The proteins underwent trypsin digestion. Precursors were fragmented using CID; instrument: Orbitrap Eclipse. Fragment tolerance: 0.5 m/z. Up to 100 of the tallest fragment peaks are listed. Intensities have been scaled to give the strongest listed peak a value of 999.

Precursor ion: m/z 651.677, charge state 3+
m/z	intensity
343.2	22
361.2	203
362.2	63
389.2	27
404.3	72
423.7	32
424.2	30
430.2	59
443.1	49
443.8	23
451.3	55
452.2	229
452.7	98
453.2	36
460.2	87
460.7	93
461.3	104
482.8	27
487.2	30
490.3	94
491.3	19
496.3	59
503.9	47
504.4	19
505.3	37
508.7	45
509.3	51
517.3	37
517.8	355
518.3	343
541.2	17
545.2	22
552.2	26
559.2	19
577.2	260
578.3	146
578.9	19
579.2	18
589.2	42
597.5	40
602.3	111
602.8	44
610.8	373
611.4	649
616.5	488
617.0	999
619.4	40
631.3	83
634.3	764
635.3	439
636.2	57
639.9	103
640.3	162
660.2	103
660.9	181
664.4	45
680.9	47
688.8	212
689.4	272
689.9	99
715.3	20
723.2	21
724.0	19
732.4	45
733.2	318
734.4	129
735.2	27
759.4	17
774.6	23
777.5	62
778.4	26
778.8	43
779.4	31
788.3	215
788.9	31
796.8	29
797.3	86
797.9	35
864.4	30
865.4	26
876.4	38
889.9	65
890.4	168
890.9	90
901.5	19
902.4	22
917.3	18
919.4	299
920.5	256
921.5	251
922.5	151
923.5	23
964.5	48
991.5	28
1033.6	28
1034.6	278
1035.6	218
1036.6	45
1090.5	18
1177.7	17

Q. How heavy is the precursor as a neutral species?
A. 1952.009 Da, obtained as 3 × (m/z − 1.00728).

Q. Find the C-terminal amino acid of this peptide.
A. Arginine, i.e. R.

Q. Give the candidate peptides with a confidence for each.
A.
  [TMTpro]-VTNGTSGIWVGSEWR (confidence 0.99)

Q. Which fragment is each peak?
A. 361.2 (y2), 490.3 (y3), 577.2 (y4), 634.3 (y5), 733.2 (y6), 919.4 (y7), 460.7 (y7++), 545.2 (y9++), 404.3 (b1), 505.3 (b2), 619.4 (b3), 777.5 (b5), 864.4 (b6), 461.3 (b7++), 1034.6 (b8), 517.8 (b8++), 610.8 (b9++), 660.2 (b10++), 689.4 (b11++), 732.4 (b12++), 797.3 (b13++), 890.4 (b14++), 343.2 (y2-H2O), 452.2 (b7-H2O++), 362.2 (y2 M+1), 491.3 (y3 M+1), 734.4 (y6 M+1), 778.4 (b5 M+1), 1035.6 (b8 M+1)